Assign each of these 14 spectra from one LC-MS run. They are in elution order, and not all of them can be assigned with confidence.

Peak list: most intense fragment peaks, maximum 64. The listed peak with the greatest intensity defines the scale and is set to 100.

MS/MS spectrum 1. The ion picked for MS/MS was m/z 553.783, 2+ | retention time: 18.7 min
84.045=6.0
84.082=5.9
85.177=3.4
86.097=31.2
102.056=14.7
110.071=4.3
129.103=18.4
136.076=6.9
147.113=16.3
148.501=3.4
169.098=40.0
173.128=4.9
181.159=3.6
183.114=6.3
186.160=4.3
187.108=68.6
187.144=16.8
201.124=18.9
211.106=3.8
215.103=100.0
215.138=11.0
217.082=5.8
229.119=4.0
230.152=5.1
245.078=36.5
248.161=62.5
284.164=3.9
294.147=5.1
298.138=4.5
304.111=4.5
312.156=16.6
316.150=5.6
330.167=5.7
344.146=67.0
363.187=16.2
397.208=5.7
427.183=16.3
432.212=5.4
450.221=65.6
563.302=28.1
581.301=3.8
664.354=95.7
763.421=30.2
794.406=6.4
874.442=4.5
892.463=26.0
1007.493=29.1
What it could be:
  VDEVTISDTK | very high
PTMs: none
Fragment assignments: 147.113 (y1), 248.161 (y2), 363.187 (y3), 450.221 (y4), 563.302 (y5), 664.354 (y6), 763.421 (y7), 892.463 (y8), 1007.493 (y9), 215.103 (b2), 344.146 (b3), 129.103 (y1-H2O), 230.152 (y2-H2O), 432.212 (y4-H2O), 187.108 (a2), 316.150 (a3), 173.128 (internal VT-CO), 183.114 (internal VT-H2O), 187.144 (internal TI-CO), 201.124 (internal VT), 211.106 (internal EV-H2O), 215.138 (internal TI), 217.082 (internal DT), 229.119 (internal EV), 245.078 (internal DE), 312.156 (internal EVT-H2O), 330.167 (internal EVT), 84.045 (imm. E-H2O), 84.082 (imm. K-NH3), 86.097 (imm. L/I), 102.056 (imm. E)

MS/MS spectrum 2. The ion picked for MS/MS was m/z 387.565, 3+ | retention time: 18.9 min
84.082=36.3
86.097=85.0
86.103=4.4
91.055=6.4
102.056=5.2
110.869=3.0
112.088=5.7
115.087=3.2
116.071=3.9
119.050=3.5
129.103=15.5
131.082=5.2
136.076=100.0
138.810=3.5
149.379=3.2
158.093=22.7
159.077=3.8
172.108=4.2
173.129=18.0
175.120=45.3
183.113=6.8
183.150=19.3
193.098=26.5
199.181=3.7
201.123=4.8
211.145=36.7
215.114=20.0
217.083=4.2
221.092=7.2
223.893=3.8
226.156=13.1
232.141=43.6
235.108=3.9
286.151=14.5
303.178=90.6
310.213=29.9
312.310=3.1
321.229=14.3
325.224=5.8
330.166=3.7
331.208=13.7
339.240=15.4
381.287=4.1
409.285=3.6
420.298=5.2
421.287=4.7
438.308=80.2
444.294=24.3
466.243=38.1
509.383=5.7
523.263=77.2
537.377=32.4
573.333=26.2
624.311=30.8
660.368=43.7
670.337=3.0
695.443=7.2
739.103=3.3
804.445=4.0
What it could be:
  KPLVVTGYAGR | very high
PTMs: none
Fragment assignments: 175.120 (y1), 232.141 (y2), 303.178 (y3), 466.243 (y4), 523.263 (y5), 624.311 (y6), 226.156 (b2), 339.240 (b3), 438.308 (b4), 537.377 (b5), 695.443 (b7), 158.093 (y1-NH3), 215.114 (y2-NH3), 286.151 (y3-NH3), 804.445 (y8-H2O), 321.229 (b3-H2O), 420.298 (b4-H2O), 421.287 (b4-NH3), 211.145 (b4-NH3^2), 509.383 (a5), 131.082 (internal TG-CO), 159.077 (internal TG), 193.098 (internal GY-CO), 221.092 (internal GY), 235.108 (internal YA), 310.213 (internal PLV), 409.285 (internal PLVV), 84.082 (imm. K-NH3), 86.097 (imm. L/I), 112.088 (imm. R-NH3), 136.076 (imm. Y)
Probable co-eluting peptide: LSELVGR (2+), giving 201.123 (b2), 330.166 (b3), 331.208 (y3), 444.294 (y4), 573.333 (y5), 660.368 (y6)

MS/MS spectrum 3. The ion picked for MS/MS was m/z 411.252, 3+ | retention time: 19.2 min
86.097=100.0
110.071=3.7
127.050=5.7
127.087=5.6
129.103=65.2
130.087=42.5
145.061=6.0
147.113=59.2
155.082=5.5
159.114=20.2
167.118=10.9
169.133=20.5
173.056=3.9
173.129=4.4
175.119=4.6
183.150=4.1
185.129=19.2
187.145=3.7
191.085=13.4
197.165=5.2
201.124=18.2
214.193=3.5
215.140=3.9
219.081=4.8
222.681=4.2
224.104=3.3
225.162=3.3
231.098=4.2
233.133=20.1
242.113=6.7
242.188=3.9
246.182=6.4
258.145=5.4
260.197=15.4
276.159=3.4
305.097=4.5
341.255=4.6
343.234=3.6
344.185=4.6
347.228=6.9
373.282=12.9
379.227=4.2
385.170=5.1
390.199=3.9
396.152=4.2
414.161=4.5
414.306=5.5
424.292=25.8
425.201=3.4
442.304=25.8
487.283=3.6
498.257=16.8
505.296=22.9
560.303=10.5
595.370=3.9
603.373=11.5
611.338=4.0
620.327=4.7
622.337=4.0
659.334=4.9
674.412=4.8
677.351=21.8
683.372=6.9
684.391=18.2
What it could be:
  KIVTLGDGTTVK | high
PTMs: none
Fragment assignments: 147.113 (y1), 246.182 (y2), 347.228 (y3), 505.296 (y5), 620.327 (y6), 677.351 (y7), 242.188 (b2), 341.255 (b3), 442.304 (b4), 129.103 (y1-H2O), 130.087 (y1-NH3), 487.283 (y5-H2O), 659.334 (y7-H2O), 225.162 (b2-NH3), 424.292 (b4-H2O), 214.193 (a2), 414.306 (a4), 145.061 (internal GD-CO), 173.056 (internal GD), 173.129 (internal VT-CO), 187.145 (internal TL-CO), 201.124 (internal VT), 215.140 (internal TL), 86.097 (imm. L/I)

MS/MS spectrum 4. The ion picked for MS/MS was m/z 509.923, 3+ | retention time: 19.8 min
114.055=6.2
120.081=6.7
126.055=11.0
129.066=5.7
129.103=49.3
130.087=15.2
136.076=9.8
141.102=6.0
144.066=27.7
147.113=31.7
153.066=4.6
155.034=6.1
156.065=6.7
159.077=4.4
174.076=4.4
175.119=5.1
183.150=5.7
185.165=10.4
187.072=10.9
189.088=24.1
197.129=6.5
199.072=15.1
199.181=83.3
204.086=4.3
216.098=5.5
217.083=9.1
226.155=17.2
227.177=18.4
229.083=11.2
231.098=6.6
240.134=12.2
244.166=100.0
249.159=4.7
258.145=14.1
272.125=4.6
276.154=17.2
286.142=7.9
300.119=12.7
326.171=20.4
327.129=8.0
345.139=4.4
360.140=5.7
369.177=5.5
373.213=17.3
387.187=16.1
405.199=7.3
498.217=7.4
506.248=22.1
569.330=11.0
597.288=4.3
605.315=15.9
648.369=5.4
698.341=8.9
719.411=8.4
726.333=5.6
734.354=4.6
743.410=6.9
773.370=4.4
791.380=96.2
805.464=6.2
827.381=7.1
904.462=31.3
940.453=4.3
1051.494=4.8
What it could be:
  DTQIEKDEPLDPK | high
PTMs: none
Fragment assignments: 147.113 (y1), 244.166 (y2), 569.330 (y5), 217.083 (b2), 345.139 (b3), 129.103 (y1-H2O), 130.087 (y1-NH3), 226.155 (y2-H2O), 199.072 (b2-H2O), 327.129 (b3-H2O), 698.341 (b6-NH3), 189.088 (a2), 326.171 (internal PLD)
Probable co-eluting peptide: ILGEVTEEK (2+), giving 227.177 (b2), 276.154 (y2), 405.199 (y3), 506.248 (y4), 605.315 (y5), 734.354 (y6), 791.380 (y7), 904.462 (y8)

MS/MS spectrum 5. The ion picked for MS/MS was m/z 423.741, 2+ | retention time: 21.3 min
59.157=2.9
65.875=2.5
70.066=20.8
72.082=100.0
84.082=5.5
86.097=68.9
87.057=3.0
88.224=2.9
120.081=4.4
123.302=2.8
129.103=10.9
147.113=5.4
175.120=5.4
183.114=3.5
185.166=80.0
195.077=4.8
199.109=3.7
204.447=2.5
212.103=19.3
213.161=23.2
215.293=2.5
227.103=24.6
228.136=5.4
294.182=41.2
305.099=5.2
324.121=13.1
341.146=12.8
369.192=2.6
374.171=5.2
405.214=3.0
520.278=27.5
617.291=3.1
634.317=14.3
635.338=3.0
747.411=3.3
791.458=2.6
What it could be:
  VLNPEFK | very high
PTMs: none
Fragment assignments: 147.113 (y1), 294.182 (y2), 520.278 (y4), 634.317 (y5), 747.411 (y6), 213.161 (b2), 129.103 (y1-H2O), 405.214 (y3-H2O), 617.291 (y5-NH3), 185.166 (a2), 199.109 (internal PE-CO), 212.103 (internal NP), 227.103 (internal PE), 228.136 (internal LN), 341.146 (internal NPE), 374.171 (internal PEF), 70.066 (imm. P), 72.082 (imm. V), 84.082 (imm. K-NH3), 86.097 (imm. L/I), 120.081 (imm. F)

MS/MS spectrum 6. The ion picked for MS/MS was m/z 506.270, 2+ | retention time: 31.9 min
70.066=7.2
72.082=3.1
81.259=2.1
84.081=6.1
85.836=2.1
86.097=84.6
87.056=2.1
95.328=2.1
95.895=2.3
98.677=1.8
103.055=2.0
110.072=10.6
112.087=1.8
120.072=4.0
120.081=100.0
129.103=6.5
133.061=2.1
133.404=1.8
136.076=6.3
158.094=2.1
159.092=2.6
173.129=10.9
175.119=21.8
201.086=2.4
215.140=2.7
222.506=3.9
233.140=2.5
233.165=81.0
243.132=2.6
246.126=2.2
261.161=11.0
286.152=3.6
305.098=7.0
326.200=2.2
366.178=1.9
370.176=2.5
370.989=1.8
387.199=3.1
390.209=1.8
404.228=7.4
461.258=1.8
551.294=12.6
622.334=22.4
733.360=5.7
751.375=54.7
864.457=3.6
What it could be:
  FIEAFTQR | very high
PTMs: none
Fragment assignments: 175.119 (y1), 404.228 (y3), 551.294 (y4), 622.334 (y5), 751.375 (y6), 864.457 (y7), 261.161 (b2), 390.209 (b3), 158.094 (y1-NH3), 286.152 (y2-NH3), 387.199 (y3-NH3), 733.360 (y6-H2O), 233.165 (a2), 201.086 (internal EA), 215.140 (internal IE-CO), 243.132 (internal IE), 86.097 (imm. L/I), 112.087 (imm. R-NH3), 120.081 (imm. F)

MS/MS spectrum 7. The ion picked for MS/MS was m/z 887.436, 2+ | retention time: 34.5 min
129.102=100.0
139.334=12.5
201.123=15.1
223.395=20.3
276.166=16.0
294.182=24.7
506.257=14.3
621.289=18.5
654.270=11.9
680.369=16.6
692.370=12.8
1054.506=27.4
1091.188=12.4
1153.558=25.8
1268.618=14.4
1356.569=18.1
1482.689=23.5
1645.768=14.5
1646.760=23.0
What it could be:
  KYDVDVDTSATGEVFK | high
PTMs: none
Fragment assignments: 294.182 (y2), 680.369 (y6), 1054.506 (y10), 1153.558 (y11), 1268.618 (y12), 1482.689 (y14), 1645.768 (y15), 506.257 (b4), 621.289 (b5), 129.102 (y1-H2O), 1646.760 (y15 13C)

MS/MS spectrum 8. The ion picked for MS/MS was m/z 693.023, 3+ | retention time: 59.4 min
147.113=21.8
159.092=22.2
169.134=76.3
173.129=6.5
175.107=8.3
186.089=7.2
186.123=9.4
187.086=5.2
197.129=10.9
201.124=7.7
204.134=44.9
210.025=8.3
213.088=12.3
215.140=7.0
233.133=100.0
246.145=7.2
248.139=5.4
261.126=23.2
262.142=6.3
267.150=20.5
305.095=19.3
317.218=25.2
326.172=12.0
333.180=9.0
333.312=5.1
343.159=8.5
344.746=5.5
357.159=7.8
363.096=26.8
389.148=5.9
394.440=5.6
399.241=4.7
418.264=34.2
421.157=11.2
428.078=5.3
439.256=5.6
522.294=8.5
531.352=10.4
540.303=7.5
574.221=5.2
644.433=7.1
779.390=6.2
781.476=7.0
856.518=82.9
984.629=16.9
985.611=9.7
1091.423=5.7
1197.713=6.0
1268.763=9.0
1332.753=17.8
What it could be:
  M(ox)LC(cam)SDWANVKPDIITLGK | very high
PTMs: oxidation on M1 and carbamidomethylation on C3
Fragment assignments: 147.113 (y1), 204.134 (y2), 317.218 (y3), 418.264 (y4), 531.352 (y5), 644.433 (y6), 856.518 (y8), 1197.713 (y11), 1268.763 (y12), 261.126 (b2), 421.157 (b3), 186.123 (y2-H2O), 201.124 (y4-NH3^2), 197.129 (b2-CH4SO), 357.159 (b3-CH4SO), 233.133 (a2), 186.089 (internal AN), 213.088 (internal PD), 215.140 (internal IT), 326.172 (internal PDI), 363.096 (internal C(cam)SD), 389.148 (internal SDW), 439.256 (internal PDII), 540.303 (internal PDIIT), 159.092 (imm. W)

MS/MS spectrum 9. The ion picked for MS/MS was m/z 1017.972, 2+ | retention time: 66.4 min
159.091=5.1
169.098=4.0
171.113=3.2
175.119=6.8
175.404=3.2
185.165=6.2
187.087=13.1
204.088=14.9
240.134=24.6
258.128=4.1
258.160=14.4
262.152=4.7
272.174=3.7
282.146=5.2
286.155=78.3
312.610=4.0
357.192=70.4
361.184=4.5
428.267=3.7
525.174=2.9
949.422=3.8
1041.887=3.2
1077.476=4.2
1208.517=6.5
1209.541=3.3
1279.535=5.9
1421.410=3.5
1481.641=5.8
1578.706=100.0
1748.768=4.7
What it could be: none found

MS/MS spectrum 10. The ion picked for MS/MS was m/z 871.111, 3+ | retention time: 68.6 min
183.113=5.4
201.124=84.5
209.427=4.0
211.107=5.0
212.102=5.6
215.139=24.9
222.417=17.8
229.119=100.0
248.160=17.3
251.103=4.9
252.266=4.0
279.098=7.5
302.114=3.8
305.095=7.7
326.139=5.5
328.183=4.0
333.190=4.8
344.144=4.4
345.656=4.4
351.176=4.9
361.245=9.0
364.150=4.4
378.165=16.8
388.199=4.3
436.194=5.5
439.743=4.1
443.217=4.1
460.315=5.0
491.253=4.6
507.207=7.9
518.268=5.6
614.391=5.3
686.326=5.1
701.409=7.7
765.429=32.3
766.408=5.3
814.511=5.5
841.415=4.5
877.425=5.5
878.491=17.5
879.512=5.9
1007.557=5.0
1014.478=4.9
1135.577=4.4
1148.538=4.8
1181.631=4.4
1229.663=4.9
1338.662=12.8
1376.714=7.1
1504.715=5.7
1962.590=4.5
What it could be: no confident match

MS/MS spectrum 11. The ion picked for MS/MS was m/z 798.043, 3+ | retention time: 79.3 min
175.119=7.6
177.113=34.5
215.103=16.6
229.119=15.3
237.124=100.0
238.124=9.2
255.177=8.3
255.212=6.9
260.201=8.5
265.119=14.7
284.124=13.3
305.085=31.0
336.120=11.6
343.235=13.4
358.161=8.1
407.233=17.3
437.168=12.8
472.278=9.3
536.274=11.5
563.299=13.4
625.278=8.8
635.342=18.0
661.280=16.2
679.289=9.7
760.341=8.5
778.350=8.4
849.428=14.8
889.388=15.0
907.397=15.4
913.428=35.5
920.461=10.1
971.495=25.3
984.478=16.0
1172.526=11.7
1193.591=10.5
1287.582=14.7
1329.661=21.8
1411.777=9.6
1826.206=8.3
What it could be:
  TYGDLEVEVVDSTADYVEM(ox)LK | very high
PTMs: oxidation on M19
Fragment assignments: 260.201 (y2), 407.233 (y3), 536.274 (y4), 635.342 (y5), 913.428 (y7), 984.478 (y8), 1287.582 (y11), 265.119 (b2), 437.168 (b4), 679.289 (b6), 778.350 (b7), 907.397 (b8), 343.235 (y3-CH4SO), 472.278 (y4-CH4SO), 661.280 (b6-H2O), 760.341 (b7-H2O), 889.388 (b8-H2O), 237.124 (a2), 215.103 (internal VD), 229.119 (internal DL), 336.120 (internal YGD), 358.161 (internal DLE)

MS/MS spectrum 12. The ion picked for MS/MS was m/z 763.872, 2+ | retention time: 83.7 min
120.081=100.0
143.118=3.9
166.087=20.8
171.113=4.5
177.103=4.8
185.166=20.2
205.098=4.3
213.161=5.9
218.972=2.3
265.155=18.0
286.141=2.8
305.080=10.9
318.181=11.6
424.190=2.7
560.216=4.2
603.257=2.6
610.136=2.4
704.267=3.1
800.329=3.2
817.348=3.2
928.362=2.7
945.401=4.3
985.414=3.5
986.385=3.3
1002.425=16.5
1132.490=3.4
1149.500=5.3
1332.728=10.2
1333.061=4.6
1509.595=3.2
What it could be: no confident match

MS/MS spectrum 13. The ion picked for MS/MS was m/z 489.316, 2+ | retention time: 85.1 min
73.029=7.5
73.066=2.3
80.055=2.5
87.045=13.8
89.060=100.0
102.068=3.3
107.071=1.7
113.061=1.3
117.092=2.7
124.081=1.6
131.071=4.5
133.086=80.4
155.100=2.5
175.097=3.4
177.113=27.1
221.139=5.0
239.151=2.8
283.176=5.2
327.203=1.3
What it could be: no peptide assigned

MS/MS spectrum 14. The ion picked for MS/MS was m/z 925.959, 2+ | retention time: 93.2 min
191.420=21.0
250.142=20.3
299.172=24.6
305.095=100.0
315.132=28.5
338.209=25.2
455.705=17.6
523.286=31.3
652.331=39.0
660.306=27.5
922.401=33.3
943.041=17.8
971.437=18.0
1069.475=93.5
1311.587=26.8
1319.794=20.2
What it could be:
  QLLGQEIFFDWDSPR | high
PTMs: none
Fragment assignments: 660.306 (y5), 922.401 (y7), 1069.475 (y8), 1311.587 (y10), 338.209 (b3-NH3), 523.286 (b5-NH3), 652.331 (b6-NH3), 299.172 (internal LGQ), 315.132 (internal GQE)

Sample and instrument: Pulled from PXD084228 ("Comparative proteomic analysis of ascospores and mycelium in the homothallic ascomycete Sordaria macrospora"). Species of origin: Sordaria macrospora. Mycelium (liquid SWG, 4 days) or ascospores (solid SWG, 9-12 days) ground in liquid nitrogen, lysed; 12% SDS-PAGE lanes cut into 6 slices, in-gel digestion, C18 STAGE tips; nanoLC C18 on Q Exactive HF, data-dependent top-10 HCD. Sample details: genotype: wild type; medium: SWG medium. Digest: trypsin. Spectra were recorded on Q Exactive HF using HCD fragmentation.